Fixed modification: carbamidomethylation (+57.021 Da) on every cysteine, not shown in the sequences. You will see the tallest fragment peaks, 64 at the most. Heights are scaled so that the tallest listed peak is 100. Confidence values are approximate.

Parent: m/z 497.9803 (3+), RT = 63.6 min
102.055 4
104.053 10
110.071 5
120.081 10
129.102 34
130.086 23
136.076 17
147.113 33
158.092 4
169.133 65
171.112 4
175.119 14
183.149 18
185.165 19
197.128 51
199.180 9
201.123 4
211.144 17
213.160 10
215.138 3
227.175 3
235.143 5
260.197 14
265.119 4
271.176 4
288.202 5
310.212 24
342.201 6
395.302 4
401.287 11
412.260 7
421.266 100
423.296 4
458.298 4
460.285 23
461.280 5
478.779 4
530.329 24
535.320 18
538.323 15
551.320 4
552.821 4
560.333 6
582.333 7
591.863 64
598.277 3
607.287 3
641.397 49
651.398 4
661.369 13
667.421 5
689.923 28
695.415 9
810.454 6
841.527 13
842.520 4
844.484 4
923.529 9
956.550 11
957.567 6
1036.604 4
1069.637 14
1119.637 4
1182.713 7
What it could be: {"LPVIIDLRNPTLK": "confident"}
PTMs: none
Chemical formula: C69H122N18O18
Calculated mass: 1490.9184 Da
Share of listed intensity explained: 76%
Bonds covered: 9 of 12
Protein: Dynein axonemal heavy chain 6 (DNAH6, Q9C0G6)
Protein's organism: Homo sapiens
Order not fixed by the main ion series: L7-N9, P10-T11
Ion assignments:
129.10 → y_1-H2O
130.09 → y_1-NH3
147.11 → y_1
169.13 → int. PV-CO
183.15 → a_2
185.17 → int. VI-CO
197.13 → int. PV
199.18 → int. II-CO
211.14 → b_2
213.16 → int. VI
215.14 → int. TL
227.18 → int. II
260.20 → y_2
310.21 → b_3
342.20 → int. IID
395.30 → a_4
412.26 → y_7-H2O^2
421.27 → y_7^2
423.30 → b_4
458.30 → y_4
460.29 → y_12^3
478.78 → y_8^2
535.32 → y_9^2
538.32 → int. PVIID
591.86 → y_10^2
641.40 → y_11^2
689.92 → y_12^2
841.53 → y_7
956.55 → y_8
1069.64 → y_9
1182.71 → y_10

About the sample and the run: The sample originates from Homo sapiens. Experimental condition: material: ejaculated spermatozoa. Digested with trypsin. Fragmentation technique: HCD.